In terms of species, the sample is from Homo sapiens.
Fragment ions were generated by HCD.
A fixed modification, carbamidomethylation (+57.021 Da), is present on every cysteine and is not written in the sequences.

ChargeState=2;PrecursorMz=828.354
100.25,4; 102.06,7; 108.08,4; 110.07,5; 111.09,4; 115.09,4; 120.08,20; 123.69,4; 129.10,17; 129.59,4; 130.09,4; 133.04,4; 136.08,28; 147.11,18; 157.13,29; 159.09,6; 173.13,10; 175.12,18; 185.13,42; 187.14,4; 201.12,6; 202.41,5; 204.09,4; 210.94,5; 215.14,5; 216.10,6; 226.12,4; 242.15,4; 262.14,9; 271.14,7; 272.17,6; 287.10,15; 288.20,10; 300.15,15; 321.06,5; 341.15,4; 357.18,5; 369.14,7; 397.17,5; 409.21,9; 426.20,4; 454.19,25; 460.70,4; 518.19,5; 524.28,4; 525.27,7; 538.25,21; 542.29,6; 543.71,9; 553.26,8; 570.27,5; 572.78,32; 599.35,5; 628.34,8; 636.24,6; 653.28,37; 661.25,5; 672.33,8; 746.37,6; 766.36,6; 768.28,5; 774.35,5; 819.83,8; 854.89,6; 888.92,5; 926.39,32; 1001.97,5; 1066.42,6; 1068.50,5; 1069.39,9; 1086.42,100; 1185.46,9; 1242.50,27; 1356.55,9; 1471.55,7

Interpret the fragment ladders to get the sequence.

Precursor record: m/z 828.354 | charge 2+ | neutral mass 1654.693 Da.

Starting from water plus a proton (19.018), the y series reads from the C-terminus:
y1 147.11: +128.09 = K
y2 262.14: +115.03 = D
y3 409.21: +147.07 = F
y4 538.25: +129.04 = E
y5 653.28: +115.03 = D
y6 766.36: +113.08 = L/I
y7 926.39: +160.03 = C(+57.02)
y8 1086.42: +160.03 = C(+57.02)
y10 1242.50: +156.08 = a gap that may be G + V (this step gives no order)
y11 1356.55: +114.05 = N
End of the y ladder to MH+: 299.15 = a gap that may be L/I + W (this step gives no order)

b ions, from the N-terminus, starting at a proton (1.007):
b2 185.13: +184.12 = a gap that may be A + L/I (this step gives no order)
b3 300.15: +115.02 = D

Putting the steps together: (184.12 Da)DN(156.08 Da)CCLDEFDK. This is not a full sequence. Leu and Ile weigh the same, so both are written L.

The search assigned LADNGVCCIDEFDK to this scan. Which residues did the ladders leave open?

184.12 = LA (calculated 184.121)
156.08 = GV (calculated 156.090)
Total: 1654.697 Da calculated, 1654.693 Da from the precursor.

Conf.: very high
Ions assigned:
- y8, 1086.42
- b2, 185.13
- y5, 653.28
- y7, 926.39
- a2, 157.13
- y10, 1242.50
- b5-NH3, 454.19
- y4, 538.25
- immonium F, 120.08
- y1, 147.11
- y1-H2O, 129.10
- b3, 300.15
- internal-DNG, 287.10
- y2, 262.14
- y8-NH3, 1069.39
- y8 2+, 543.71
- y11, 1356.55
- y3, 409.21
- precursor-NH3 2+, 819.83
- b6-NH3, 553.26
- internal-NGV, 271.14
- y12, 1471.55
- immonium E, 102.06
- y5-NH3, 636.24
- y6, 766.36
- b4-NH3, 397.17
- internal-CIDE, 518.19
- immonium C(cam), 133.04
- y1-NH3, 130.09